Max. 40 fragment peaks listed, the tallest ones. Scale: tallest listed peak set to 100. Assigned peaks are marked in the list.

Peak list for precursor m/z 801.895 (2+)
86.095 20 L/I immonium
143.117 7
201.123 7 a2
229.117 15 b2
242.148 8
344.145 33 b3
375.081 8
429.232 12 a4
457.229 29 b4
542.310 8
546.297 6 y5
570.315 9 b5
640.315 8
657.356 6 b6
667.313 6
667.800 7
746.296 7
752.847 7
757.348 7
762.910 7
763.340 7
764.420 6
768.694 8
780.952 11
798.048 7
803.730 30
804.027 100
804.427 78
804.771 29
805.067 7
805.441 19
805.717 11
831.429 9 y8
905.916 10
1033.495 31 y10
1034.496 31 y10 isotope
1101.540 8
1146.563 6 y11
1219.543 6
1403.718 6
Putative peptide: IDDLLSDGDLSANVR - firm, 99%
Molecular formula: C66H111N19O27 | Calculated monoisotopic mass: 1601.7897 Da | Cleavages seen: 7 of 14 | Protein match: Polysaccharide export outer membrane protein (MEALZ_1424, G4SXR8) | Species: Methylotuvimicrobium alcaliphilum | Precursor neutral mass: 1601.775 Da | Order not shown by the fragments: I1-D2, G8-L10, S11-R15

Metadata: Organism(s): Methylotuvimicrobium alcaliphilum 20Z. The study asks how a Methylotuvimicrobium alcaliphilum strain adapted by laboratory evolution to tolerate rhamnolipids differs from its parent when grown on methane without rhamnolipids. The wild-type and adapted (DASS) strains were grown in triplicate in Pi medium under methane–air, and cells were harvested at 24 and 48 h for whole-proteome analysis. Proteomic results were combined with metabolite and fatty acid measurements. Recorded for this sample: material: cells; medium: Pi medium with methane. Digestion protease: trypsin. Which instrument? 6550 iFunnel Q-TOF LC/MS.